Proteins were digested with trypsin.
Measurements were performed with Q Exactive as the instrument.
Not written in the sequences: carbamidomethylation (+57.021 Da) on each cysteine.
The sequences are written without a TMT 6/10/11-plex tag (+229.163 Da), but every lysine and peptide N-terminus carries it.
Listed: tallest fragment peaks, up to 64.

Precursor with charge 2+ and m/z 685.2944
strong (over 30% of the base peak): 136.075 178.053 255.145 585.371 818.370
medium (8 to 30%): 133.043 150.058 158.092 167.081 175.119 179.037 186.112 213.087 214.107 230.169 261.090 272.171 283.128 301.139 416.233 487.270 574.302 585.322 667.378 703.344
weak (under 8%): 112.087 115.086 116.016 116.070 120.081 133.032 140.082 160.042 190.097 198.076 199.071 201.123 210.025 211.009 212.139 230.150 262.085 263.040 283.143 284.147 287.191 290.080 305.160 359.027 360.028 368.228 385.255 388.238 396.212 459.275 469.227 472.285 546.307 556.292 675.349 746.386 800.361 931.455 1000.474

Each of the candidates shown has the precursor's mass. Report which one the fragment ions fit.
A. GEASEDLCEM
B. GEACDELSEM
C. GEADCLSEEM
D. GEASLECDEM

(A)
Counting the matched b and y ions gives 8 for A, 4 for B, 4 for C and 5 for D.

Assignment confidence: firm
Peak identities: 150.058 is y1, 287.191 is b1, 416.233 is b2, 487.270 is b3, 574.302 is b4, 703.344 is b5, 818.370 is b6, 931.455 is b7, 261.090 is y2-H2O, 556.292 is b4-H2O, 800.361 is b6-H2O, 388.238 is a2, 459.275 is a3, 546.307 is a4, 675.349 is a5, 133.043 is immonium C(cam), 230.169 is tag ion